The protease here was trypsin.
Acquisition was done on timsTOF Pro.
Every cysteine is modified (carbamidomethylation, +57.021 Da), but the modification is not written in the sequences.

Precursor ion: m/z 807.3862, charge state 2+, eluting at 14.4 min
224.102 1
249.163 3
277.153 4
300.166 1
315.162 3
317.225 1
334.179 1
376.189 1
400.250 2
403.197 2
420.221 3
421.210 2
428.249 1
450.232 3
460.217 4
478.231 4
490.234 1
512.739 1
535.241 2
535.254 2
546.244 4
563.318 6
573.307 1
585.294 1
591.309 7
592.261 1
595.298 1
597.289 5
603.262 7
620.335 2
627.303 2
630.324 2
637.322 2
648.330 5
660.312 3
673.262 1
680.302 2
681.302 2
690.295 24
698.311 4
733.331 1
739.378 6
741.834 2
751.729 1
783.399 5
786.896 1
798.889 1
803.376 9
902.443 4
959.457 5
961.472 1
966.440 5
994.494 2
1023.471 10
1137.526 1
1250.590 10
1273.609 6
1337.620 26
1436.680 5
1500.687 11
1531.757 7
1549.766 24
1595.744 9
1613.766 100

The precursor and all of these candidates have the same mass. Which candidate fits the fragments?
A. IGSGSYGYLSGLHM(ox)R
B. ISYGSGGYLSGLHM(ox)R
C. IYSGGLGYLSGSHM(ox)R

Which one? C, IYSGGLGYLSGSHM(ox)R.

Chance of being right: 99%
Annotation:
m/z 546.244: y4
m/z 603.262: y5 +G
m/z 690.295: y6 +S
m/z 803.376: y7 +L
m/z 966.440: y8 +Y
m/z 1023.471: y9 +G
m/z 597.289: y11^2 +GL
m/z 1250.590: y12 +G
m/z 1337.620: y13 +S
m/z 1500.687: y14 +Y
m/z 277.153: b2 +IY
m/z 421.210: b4 +SG
m/z 478.231: b5 +G
m/z 591.309: b6 +L
m/z 648.330: b7 +G
m/z 673.262: y6-17
m/z 739.378: y7-64
m/z 902.443: y8-64
m/z 660.312: y13-18^2
m/z 1436.680: y14-64
m/z 741.834: y14-18^2
m/z 403.197: b4-18
m/z 460.217: b5-18
m/z 573.307: b6-18
m/z 630.324: b7-18
m/z 249.163: a2
m/z 450.232: a5
m/z 563.318: a6
m/z 620.335: a7
m/z 1613.766: precursor
m/z 315.162: SGGL internal